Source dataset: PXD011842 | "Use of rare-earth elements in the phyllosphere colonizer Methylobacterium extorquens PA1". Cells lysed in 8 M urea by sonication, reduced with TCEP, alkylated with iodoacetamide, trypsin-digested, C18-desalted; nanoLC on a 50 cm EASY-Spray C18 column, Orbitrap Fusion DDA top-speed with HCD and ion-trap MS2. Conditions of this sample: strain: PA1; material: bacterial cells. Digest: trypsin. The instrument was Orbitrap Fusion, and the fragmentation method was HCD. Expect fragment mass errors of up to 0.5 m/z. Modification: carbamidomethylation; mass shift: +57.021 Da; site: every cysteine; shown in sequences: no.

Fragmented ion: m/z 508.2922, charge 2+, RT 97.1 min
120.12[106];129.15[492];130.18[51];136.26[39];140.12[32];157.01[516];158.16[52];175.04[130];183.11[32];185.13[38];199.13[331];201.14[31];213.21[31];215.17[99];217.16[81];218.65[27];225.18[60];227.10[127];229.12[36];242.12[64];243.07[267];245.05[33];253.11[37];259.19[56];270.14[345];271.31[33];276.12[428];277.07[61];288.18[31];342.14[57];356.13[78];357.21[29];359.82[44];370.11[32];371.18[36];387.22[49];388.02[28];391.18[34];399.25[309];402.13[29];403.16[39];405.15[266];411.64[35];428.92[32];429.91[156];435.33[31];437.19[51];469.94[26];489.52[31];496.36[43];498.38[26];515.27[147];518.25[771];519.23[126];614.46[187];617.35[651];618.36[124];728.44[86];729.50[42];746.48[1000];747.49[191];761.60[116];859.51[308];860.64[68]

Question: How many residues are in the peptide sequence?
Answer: Number of residues: 8.

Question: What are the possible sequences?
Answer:
  RIETNRAR (confidence 0.99)

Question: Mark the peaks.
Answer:
a1 129.15
y1-H2O 157.01
y1 175.04
y2-NH3 229.12
a2 242.12
b2-NH3 253.11
b2 270.14
a3 371.18
b3 399.25
y3 402.13
b5 614.46
y5 617.35
y5 13C 618.36
y6-H2O 728.44
y6 746.48
y6 13C 747.49
y7 859.51
y7 13C 860.64

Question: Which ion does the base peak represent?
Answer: The peak at m/z 746.48 is y6: the last 6 residues (ETNRAR), charge 1+.

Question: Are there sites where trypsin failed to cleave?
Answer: 2 altogether: after R1 and R6.